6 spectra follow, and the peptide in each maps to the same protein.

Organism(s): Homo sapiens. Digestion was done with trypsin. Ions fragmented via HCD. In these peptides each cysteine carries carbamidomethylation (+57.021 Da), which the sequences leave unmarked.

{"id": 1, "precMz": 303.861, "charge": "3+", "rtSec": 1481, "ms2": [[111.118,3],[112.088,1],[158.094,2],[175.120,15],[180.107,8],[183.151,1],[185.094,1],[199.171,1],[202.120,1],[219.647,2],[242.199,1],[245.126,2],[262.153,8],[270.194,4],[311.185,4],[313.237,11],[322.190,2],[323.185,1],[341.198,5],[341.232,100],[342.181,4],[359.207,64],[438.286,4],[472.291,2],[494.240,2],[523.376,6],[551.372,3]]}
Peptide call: RLAPLPSR
Posterior probability: 99%
Also possible: n/a
Ions assigned: 112.088 = imm. R-NH3, 158.094 = y1-NH3+, 175.120 = y1+, 180.107 = y3++, 185.094 = int(PS), 219.647 = b4++, 242.199 = a2+, 245.126 = y2-NH3+, 262.153 = y2+, 270.194 = b2+, 313.237 = a3+, 341.198 = y3-H2O+, 341.232 = b3+, 342.181 = y3-NH3+, 359.207 = y3+, 438.286 = b4+, 472.291 = y4+, 523.376 = a5+, 551.372 = b5+

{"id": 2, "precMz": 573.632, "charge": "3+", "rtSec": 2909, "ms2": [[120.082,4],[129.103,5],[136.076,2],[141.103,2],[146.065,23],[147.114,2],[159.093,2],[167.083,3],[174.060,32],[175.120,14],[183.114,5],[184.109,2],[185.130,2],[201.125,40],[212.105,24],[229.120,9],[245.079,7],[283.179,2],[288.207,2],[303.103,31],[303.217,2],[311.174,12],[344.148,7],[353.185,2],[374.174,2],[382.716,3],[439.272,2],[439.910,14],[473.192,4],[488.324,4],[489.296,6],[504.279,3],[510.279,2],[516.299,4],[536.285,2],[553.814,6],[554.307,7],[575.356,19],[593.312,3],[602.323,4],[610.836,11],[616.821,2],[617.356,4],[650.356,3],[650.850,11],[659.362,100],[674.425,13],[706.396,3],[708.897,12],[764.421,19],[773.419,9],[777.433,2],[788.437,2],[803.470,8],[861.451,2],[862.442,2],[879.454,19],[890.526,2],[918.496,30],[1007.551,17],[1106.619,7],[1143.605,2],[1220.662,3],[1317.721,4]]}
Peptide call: [+42.0106]-MEVPNVKDFQWKR
Posterior probability: 99%
Also possible: n/a
Ions assigned: 120.082 = imm. F, 146.065 = a1+, 159.093 = imm. W, 174.060 = b1+, 175.120 = y1+, 184.109 = int(PN-CO), 201.125 = int(EV-CO), 212.105 = int(PN), 229.120 = int(EV), 303.103 = b2+, 303.217 = y2+, 311.174 = int(VPN), 374.174 = a3+, 382.716 = y5++, 439.272 = int(PNVK), 439.910 = y10+++, 489.296 = y3+, 504.279 = y7++, 553.814 = y8++, 602.323 = y9-NH3++, 610.836 = y9++, 617.356 = y4+, 650.356 = y10-H2O++, 650.850 = y10-NH3++, 659.362 = y10++, 708.897 = y11++, 764.421 = y5+, 773.419 = y12++, 861.451 = y6-H2O+, 879.454 = y6+, 1007.551 = y7+, 1106.619 = y8+, 1220.662 = y9+, 1317.721 = y10+

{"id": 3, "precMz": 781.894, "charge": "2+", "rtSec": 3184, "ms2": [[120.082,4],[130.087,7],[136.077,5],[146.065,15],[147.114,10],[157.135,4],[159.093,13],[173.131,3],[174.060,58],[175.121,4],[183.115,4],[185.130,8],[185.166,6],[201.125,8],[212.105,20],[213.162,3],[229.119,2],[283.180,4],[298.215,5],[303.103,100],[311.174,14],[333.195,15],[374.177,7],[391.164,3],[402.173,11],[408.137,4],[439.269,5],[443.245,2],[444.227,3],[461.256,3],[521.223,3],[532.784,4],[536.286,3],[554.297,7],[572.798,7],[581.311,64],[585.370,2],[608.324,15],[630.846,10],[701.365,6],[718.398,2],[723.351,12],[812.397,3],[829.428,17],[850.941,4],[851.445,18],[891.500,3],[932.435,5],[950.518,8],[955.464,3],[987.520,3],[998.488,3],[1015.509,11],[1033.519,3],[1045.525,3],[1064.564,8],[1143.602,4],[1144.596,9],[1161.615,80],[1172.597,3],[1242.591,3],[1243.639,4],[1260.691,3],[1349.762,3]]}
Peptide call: [+42.0106]-MEVPNVKDFQWK
Posterior probability: 99%
Also possible: n/a
Ions assigned: 120.082 = imm. F, 130.087 = y1-NH3+, 146.065 = a1+, 147.114 = y1+, 159.093 = imm. W, 174.060 = b1+, 201.125 = int(EV-CO), 212.105 = int(PN), 229.119 = int(EV), 303.103 = b2+, 311.174 = int(VPN), 333.195 = y2+, 374.177 = a3+, 391.164 = int(DFQ), 402.173 = b3+, 439.269 = int(PNVK), 443.245 = y3-H2O+, 444.227 = y3-NH3+, 461.256 = y3+, 532.784 = y8++, 554.297 = int(PNVKD), 572.798 = y9-NH3++, 581.311 = y9++, 608.324 = y4+, 630.846 = y10++, 701.365 = int(PNVKDF), 723.351 = y5+, 851.445 = y6+, 950.518 = y7+, 955.464 = b8+, 1064.564 = y8+, 1143.602 = y9-H2O+, 1144.596 = y9-NH3+, 1161.615 = y9+, 1260.691 = y10+

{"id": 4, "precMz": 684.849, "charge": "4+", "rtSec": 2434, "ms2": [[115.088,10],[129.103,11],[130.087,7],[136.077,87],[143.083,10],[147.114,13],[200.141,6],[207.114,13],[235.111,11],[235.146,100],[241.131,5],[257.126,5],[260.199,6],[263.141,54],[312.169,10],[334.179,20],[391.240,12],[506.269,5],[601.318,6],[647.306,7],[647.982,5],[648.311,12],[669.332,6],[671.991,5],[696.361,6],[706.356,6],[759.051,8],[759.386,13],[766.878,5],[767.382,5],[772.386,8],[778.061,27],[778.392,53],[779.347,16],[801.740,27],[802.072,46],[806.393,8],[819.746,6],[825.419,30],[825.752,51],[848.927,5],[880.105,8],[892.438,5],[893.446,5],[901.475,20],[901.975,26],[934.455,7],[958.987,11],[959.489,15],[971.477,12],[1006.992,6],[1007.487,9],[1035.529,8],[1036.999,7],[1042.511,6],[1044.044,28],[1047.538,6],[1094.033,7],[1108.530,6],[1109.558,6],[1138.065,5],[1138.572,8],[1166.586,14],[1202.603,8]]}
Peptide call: VYAAGGMGLDLRPHNHLQHYDMLK
Posterior probability: 99%
Also possible: n/a
Ions assigned: 115.088 = int(AA-CO), 129.103 = y1-H2O+, 130.087 = y1-NH3+, 136.077 = imm. Y, 143.083 = int(AA), 147.114 = y1+, 207.114 = int(YA-CO), 235.111 = int(YA), 235.146 = a2+, 257.126 = int(AAGG), 260.199 = y2+, 263.141 = b2+, 334.179 = b3+, 391.240 = y3+, 506.269 = y4+, 601.318 = y14+++, 669.332 = y5+, 696.361 = y17+++, 759.051 = y19+++, 759.386 = y19+++ isotope, 766.878 = y12++, 767.382 = y12++ isotope, 778.061 = y20+++, 778.392 = y20+++ isotope, 801.740 = y21+++, 802.072 = y21+++ isotope, 806.393 = y6+, 825.419 = y22+++, 825.752 = y22+++ isotope, 893.446 = b17-NH3++, 901.475 = y14++, 901.975 = b17++, 934.455 = y7+, 958.987 = y15++, 959.489 = y15++ isotope, 1035.529 = y17-NH3++, 1044.044 = y17++, 1047.538 = y8+, 1109.558 = y18++, 1138.065 = y19++, 1138.572 = y19++ isotope, 1166.586 = y20++

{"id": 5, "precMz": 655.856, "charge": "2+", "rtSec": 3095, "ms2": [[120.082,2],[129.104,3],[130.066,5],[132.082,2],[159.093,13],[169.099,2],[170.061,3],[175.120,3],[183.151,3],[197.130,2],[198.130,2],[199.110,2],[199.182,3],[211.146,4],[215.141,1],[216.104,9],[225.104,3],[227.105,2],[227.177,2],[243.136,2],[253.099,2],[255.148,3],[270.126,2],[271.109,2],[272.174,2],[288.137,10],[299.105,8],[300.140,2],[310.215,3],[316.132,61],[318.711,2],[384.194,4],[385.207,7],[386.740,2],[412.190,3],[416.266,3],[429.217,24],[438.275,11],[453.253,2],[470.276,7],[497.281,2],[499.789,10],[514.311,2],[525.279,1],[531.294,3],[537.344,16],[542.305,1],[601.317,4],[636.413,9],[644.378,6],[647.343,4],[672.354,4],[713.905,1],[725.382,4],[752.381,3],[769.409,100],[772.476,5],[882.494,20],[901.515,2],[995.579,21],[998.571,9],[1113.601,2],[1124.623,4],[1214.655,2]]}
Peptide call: WEILPAMPTPR
Posterior probability: 99%
Also possible: n/a
Ions assigned: 159.093 = imm. W, 169.099 = int(PA), 175.120 = y1+, 183.151 = int(LP-CO), 199.110 = int(PT), 199.182 = int(IL-CO), 211.146 = int(LP), 215.141 = int(EI-CO), 227.177 = int(IL), 243.136 = int(EI), 255.148 = y2-NH3+, 272.174 = y2+, 288.137 = a2+, 300.140 = int(PAM), 316.132 = b2+, 385.207 = y7++, 429.217 = b3+, 453.253 = y4-NH3+, 470.276 = y4+, 542.305 = b4+, 601.317 = y5+, 647.343 = precursor-NH3++, 672.354 = y6+, 752.381 = y7-NH3+, 769.409 = y7+, 882.494 = y8+, 995.579 = y9+, 1124.623 = y10+

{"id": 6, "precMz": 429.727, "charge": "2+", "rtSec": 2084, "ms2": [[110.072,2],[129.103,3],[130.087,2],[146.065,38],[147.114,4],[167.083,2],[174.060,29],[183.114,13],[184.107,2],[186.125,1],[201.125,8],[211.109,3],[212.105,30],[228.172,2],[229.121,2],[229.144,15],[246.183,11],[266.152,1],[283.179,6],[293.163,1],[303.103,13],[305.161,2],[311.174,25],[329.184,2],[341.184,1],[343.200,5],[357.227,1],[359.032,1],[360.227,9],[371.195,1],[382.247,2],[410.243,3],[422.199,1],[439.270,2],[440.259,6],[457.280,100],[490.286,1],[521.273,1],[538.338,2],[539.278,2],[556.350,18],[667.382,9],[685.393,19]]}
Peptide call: [+42.0106]-MEVPNVK
Posterior probability: 99%
Also possible: n/a
Ions assigned: 129.103 = y1-H2O+, 130.087 = y1-NH3+, 146.065 = a1+, 147.114 = y1+, 174.060 = b1+, 201.125 = int(EV-CO), 211.109 = int(EV-H2O), 212.105 = int(PN), 228.172 = y2-H2O+, 229.121 = int(EV), 229.144 = y4++, 246.183 = y2+, 303.103 = b2+, 311.174 = int(VPN), 343.200 = y6++, 360.227 = y3+, 410.243 = int(VPNV), 439.270 = y4-H2O+, 457.280 = y4+, 556.350 = y5+, 667.382 = y6-H2O+, 685.393 = y6+

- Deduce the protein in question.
  Kelch domain-containing protein 8A (KLHDC8A, Q8IYD2).

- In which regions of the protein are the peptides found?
  MEVPNVK (1-7), MEVPNVKDFQWK (1-12), MEVPNVKDFQWKR (1-13), RLAPLPSR (13-20), VYAAGGMGLDLRPHNHLQHYDMLK (129-152), WEILPAMPTPR (306-316).

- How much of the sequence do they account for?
  Coverage: 55 of 350 residues, 16%.